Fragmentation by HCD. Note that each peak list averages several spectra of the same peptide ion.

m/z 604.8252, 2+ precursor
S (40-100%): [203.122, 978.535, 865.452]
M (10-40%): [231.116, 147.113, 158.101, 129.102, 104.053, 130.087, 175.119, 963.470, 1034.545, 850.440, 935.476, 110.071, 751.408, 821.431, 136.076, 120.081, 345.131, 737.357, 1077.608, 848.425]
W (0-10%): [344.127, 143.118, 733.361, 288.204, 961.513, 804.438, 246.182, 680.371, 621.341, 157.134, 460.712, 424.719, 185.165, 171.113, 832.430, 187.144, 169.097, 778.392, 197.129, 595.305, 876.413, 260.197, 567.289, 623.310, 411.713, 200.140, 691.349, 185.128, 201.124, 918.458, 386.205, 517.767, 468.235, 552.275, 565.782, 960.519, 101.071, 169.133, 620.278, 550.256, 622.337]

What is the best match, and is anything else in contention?
- MVINALNANVK and a sodium ion in place of a proton (+21.982 Da), position not fixed by the fragments | secure, 99%

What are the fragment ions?
104.053 Imm-M; 157.134 internal AL-CO; 169.097 y1; 185.128 internal AL; 203.122 a2; 231.116 b2; 424.719 y8-NH3++; 550.256 y5-NH3; 567.289 y5; 680.371 y6; 751.408 y7; 848.425 y8-NH3; 865.452 y8; 961.513 y9-NH3; 978.535 y9; 1077.608 y10